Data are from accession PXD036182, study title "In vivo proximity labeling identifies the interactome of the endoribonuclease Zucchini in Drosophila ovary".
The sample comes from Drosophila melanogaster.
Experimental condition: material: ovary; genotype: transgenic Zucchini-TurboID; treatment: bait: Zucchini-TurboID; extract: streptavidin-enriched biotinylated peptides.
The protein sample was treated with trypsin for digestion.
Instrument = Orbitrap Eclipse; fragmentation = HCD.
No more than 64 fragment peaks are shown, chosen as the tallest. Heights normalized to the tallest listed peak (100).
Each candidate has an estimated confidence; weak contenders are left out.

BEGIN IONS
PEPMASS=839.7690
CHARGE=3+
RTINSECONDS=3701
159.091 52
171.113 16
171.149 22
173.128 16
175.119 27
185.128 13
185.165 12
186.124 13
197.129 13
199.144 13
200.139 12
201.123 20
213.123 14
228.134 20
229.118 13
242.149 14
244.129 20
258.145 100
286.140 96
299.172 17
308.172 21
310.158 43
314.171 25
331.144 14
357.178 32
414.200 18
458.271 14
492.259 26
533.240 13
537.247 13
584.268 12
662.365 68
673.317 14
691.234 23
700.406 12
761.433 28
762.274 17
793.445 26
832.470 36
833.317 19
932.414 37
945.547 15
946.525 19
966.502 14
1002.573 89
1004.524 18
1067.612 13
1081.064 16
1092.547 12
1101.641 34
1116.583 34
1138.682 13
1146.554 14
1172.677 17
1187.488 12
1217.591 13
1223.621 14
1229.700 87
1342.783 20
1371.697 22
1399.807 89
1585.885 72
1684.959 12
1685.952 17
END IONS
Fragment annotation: 492.259: y4; 662.365: y6; 761.433: y7; 832.470: y8; 945.547: y9; 1002.573: y10; 1101.641: y11; 1172.677: y12; 1229.700: y13; 1342.783: y14; 1399.807: y15; 700.406: y15^2; 1585.885: y16; 793.445: y16^2; 1684.959: y17; 1081.064: y22^2; 1116.583: y23^2; 286.140: b2; 357.178: b3; 414.200: b4; 932.414: b9; 584.268: b6-H2O; 258.145: a2; 171.113: internal AV; 185.128: internal LA; 228.134: internal GLG; 242.149: internal LGA; 299.172: internal GLGA; 331.144: internal C[Carbamidomethyl]AV; 159.091: immonium W; 1685.952: y17 iso1
Proposed peptide: [Carbamidomethyl]-VEAGSTC[Carbamidomethyl]AVWGLGAVGLAVGLGC[Carbamidomethyl]KK
Estimated confidence: 0.70
Neutral mass: 2516.285 Da